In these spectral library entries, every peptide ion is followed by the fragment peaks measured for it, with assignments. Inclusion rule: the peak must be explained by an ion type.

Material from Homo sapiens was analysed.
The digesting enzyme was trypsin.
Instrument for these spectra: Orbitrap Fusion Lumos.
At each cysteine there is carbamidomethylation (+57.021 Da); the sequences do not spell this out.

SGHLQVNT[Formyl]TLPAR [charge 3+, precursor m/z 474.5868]
172.108|0.102 [y(3)++]
175.119|0.353 [y(1)+]
246.156|0.054 [y(2)+]
282.120|0.175 [b(3)+]
325.198|0.051 [y(3)-H2O+]
326.183|0.145 [y(3)-NH3+]
343.209|1.000 [y(3)+]
345.142|0.079 [int. NT[Formyl]T]
395.205|0.151 [b(4)+]
456.294|0.404 [y(4)+]
523.264|0.353 [b(5)+]
557.341|0.244 [y(5)+]
622.333|0.261 [b(6)+]
668.373|0.163 [y(6)-H2O+]
686.384|0.096 [y(6)+]
736.373|0.156 [b(7)+]
800.427|0.097 [y(7)+]
948.459|0.040 [b(9)-H2O+]
How sure: fairly confident
Competing matches: SGHLQVNTT[Formyl]LPAR - doubtful

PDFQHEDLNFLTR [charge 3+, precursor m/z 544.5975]
175.118|0.738 [y(1)+]
185.090|0.433 [a(2)+]
213.086|0.502 [b(2)+]
276.166|0.436 [y(2)+]
313.138|0.333 [b(5)++]
389.250|0.651 [y(3)+]
435.174|1.000 [b(7)++]
536.318|0.805 [y(4)+]
538.925|0.185 [precursor-NH3+++]
548.738|0.210 [b(9)++]
572.792|0.572 [y(9)++]
625.272|0.226 [b(5)+]
628.311|0.237 [y(10)-NH3++]
650.362|0.990 [y(5)+]
710.356|0.218 [y(11)++]
759.359|0.322 [y(12)-NH3++]
763.446|0.599 [y(6)+]
767.869|0.665 [y(12)++]
861.445|0.209 [y(7)-NH3+]
869.346|0.434 [b(7)+]
878.475|0.908 [y(7)+]
1007.518|0.892 [y(8)+]
1096.467|0.196 [b(9)+]
1144.576|0.453 [y(9)+]
How sure: confident

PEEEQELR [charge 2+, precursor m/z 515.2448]
101.071|0.010 [imm. Q]
102.055|0.025 [imm. E]
158.092|0.035 [y(1)-NH3+]
175.119|0.188 [y(1)+]
199.107|0.568 [a(2)+]
227.102|0.367 [b(2)+]
231.097|0.013 [int. EE-CO]
240.098|0.022 [int. EQ-H2O]
241.082|0.051 [int. EE-H2O]
258.108|0.046 [int. EQ]
259.092|0.034 [int. EE]
271.177|0.036 [y(2)-NH3+]
288.203|0.284 [y(2)+]
328.151|0.016 [a(3)+]
338.136|0.013 [b(3)-H2O+]
356.145|0.112 [b(3)+]
369.141|0.056 [int. EEQ-H2O]
387.151|0.029 [int. EEQ]
399.235|0.010 [y(3)-H2O+]
400.220|0.013 [y(3)-NH3+]
417.246|0.076 [y(3)+]
457.193|0.012 [a(4)+]
467.177|0.011 [b(4)-H2O+]
485.188|0.041 [b(4)+]
506.241|0.048 [precursor-H2O++]
527.296|0.016 [y(4)-H2O+]
528.279|0.045 [y(4)-NH3+]
545.304|0.208 [y(4)+]
613.247|0.016 [b(5)+]
656.337|0.046 [y(5)-H2O+]
674.346|0.313 [y(5)+]
742.290|0.025 [b(6)+]
785.378|0.117 [y(6)-H2O+]
803.388|0.981 [y(6)+]
914.420|0.184 [y(7)-H2O+]
932.430|1.000 [y(7)+]
How sure: confident